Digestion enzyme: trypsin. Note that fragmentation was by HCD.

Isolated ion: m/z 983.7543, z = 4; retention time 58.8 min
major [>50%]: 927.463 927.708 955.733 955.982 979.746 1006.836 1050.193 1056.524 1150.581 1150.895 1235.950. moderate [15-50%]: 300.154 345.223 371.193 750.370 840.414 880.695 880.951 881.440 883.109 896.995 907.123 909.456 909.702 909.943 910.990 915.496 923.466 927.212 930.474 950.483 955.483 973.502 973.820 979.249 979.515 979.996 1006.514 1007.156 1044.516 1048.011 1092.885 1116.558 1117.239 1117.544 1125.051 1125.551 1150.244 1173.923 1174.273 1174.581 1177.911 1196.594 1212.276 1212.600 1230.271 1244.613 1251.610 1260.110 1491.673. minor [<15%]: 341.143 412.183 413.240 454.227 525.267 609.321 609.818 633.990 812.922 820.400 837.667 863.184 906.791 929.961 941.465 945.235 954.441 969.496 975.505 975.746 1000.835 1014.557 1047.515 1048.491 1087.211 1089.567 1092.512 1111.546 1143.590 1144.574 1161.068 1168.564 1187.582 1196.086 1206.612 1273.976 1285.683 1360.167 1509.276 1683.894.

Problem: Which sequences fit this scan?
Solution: ILADATAKMVEAAKGAAAHPDSEEQQQRLREAAEGLR - 99%

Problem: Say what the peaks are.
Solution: 345.22: y3, 950.48: y16²⁺, 633.99: y16³⁺, 1056.52: y18²⁺, 1196.09: y21²⁺, 1260.11: y23²⁺, 840.41: y23³⁺, 883.11: y24³⁺, 906.79: y25³⁺, 930.47: y26³⁺, 1509.28: y28²⁺, 1006.51: y28³⁺, 1050.19: y29³⁺, 1092.89: y30³⁺, 1116.56: y31³⁺, 1150.24: y32³⁺, 1173.92: y33³⁺, 1212.28: y34³⁺, 909.46: y34⁴⁺, 1235.95: y35³⁺, 927.21: y35⁴⁺, 955.48: y36⁴⁺, 413.24: b4, 915.50: b9, 1014.56: b10, 1143.59: b11, 1285.68: b13, 1683.89: b18, 910.99: b19²⁺, 1125.05: b23²⁺, 750.37: b23³⁺, 973.50: b28³⁺, 1196.59: b34³⁺, 941.47: y16-H2O²⁺, 1047.52: y18-H2O²⁺, 1048.01: y18-NH3²⁺, 1187.58: y21-NH3²⁺, 1251.61: y23-NH3²⁺, 1244.61: b25-H2O²⁺, 979.25: p-H2O⁴⁺, 979.52: p-NH3⁴⁺, 300.15: int(LAD), 371.19: int(LADA), 907.12: y25³⁺ M+1, 909.70: y34⁴⁺ M+1, 927.46: y35⁴⁺ M+1, 927.71: y35⁴⁺ M+2, 955.73: y36⁴⁺ M+1, 955.98: y36⁴⁺ M+2, 1125.55: b23²⁺ M+1, 1150.58: y32³⁺ M+1, 1212.60: y34³⁺ M+1